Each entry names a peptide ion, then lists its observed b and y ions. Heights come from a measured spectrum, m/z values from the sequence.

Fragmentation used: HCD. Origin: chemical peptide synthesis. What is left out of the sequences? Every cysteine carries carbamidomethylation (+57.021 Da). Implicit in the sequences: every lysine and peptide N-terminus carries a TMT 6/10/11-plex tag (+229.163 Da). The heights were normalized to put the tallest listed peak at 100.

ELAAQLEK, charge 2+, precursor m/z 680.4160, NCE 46
359.213   100.0 [b1] / 376.276   30.0 [y1] /
472.297   56.0 [b2] / 505.318   16.0 [y2] /
543.334   58.0 [b3] / 614.371   32.0 [b4] /
618.402   12.0 [y3] / 742.430   20.0 [b5] /
746.461   4.0 [y4] / 817.498   4.0 [y5] /
855.514   3.0 [b6] / 888.535   3.0 [y6] /
984.556   1.0 [b7] / 1001.619   2.0 [y7]

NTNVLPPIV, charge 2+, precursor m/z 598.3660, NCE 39
231.170   6.0 [y2] / 328.223   26.0 [y3] /
344.213   6.0 [b1] / 425.276   86.0 [y4] /
445.261   7.0 [b2] / 559.304   64.0 [b3] /
658.372   100.0 [b4] / 771.456   59.0 [b5]

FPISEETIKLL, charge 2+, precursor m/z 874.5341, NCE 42
377.239   100.0 [b1] / 474.291   15.0 [b2] /
587.375   14.0 [b3] / 602.444   40.0 [y3] /
674.407   8.0 [b4] / 715.528   14.0 [y4] /
752.445   11.0 [b9^2] / 803.450   10.0 [b5] /
808.987   3.0 [b10^2] / 816.576   14.0 [y5] /
932.493   15.0 [b6] / 945.618   9.0 [y6] /
1033.540   15.0 [b7] / 1074.661   4.0 [y7] /
1146.624   8.0 [b8] / 1161.693   15.0 [y8] /
1274.777   5.0 [y9] / 1371.830   20.0 [y10]

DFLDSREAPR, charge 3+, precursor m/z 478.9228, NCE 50
136.589   1.0 [y2^2] / 175.119   54.0 [y1] /
272.172   19.0 [y2] / 314.680   2.0 [y5^2] /
343.209   22.0 [y3] / 345.197   100.0 [b1] /
358.196   12.0 [y6^2] / 472.251   22.0 [y4] /
492.266   36.0 [b2] / 605.350   6.0 [b3] /
720.377   16.0 [b4] / 807.409   3.0 [b5]

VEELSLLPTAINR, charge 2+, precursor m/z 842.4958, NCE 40
175.119   74.0 [y1] / 289.162   17.0 [y2] /
329.239   64.0 [b1] / 402.246   10.0 [y3] /
458.281   68.0 [b2] / 473.283   16.0 [y4] /
574.331   5.0 [y5] / 587.324   85.0 [b3] /
671.383   54.0 [y6] / 700.408   49.0 [b4] /
784.468   18.0 [y7] / 787.440   100.0 [b5] /
897.552   12.0 [y8] / 900.524   60.0 [b6] /
984.584   24.0 [y9] / 1013.608   39.0 [b7] /
1097.668   24.0 [y10] / 1211.708   1.0 [b9] /
1226.710   16.0 [y11] / 1355.753   22.0 [y12]